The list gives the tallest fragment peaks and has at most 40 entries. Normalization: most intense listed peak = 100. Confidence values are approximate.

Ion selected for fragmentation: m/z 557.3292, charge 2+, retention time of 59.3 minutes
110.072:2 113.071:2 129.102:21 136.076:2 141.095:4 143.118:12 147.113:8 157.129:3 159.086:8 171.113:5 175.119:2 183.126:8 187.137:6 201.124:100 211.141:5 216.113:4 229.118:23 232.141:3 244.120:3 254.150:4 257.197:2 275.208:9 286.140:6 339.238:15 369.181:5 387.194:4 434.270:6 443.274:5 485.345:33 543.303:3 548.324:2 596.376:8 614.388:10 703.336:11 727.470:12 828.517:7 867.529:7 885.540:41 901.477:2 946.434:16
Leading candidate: DLGTIEPLKK
Estimated probability: 99%
Mods: none
Elemental formula: C50H88N12O16
Mass error: -0.2 ppm
Intensity explained: 78%
Bonds covered: 7 of 9
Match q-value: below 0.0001
Source protein: Acidic leucine-rich nuclear phosphoprotein 32 family member (ANP32A, A0A8V0Z1K7)
Protein positions: 139-148
Taxon: Gallus gallus
Observed mass: 1112.644 Da
Residues whose order the peaks leave open: D1-L2, P7-L8
Peak annotations:
110.072 2 ?
113.071 2 ?
129.102 21 y1-H2O
136.076 2 ?
141.095 4 ?
143.118 12 int LG-CO
147.113 8 y1
157.129 3 ?
159.086 8 ?
171.113 5 int LG
175.119 2 ?
183.126 8 ?
187.137 6 ?
201.124 100 a2
211.141 5 ?
216.113 4 ?
229.118 23 b2
232.141 3 ?
244.120 3 ?
254.150 4 ?
257.197 2 y2-H2O
275.208 9 y2
286.140 6 b3
339.238 15 int PLK
369.181 5 b4-H2O
387.194 4 ?
434.270 6 y8-H2O++
443.274 5 y8++
485.345 33 y4
543.303 3 ?
548.324 2 precursor-H2O++
596.376 8 y5-H2O
614.388 10 y5
703.336 11 ?
727.470 12 y6
828.517 7 y7
867.529 7 y8-H2O
885.540 41 y8
901.477 2 ?
946.434 16 ?

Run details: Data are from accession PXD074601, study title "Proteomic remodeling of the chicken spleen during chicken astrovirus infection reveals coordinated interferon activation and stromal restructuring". The sample is from Gallus gallus. The study asks how chicken astrovirus infection, linked to white chick syndrome, changes the spleen proteome. Twenty-one-day-old specific-pathogen-free White Leghorn chickens were orally infected with the virus or given PBS, and spleens taken 4 days later were compared by label-free quantitative proteomics and integrated with earlier RNA-seq data. Experimental condition: strain: specific-pathogen-free White Leghorn; material: spleen; time: 4 days post-infection. Digested with trypsin. Instrument = Q Exactive.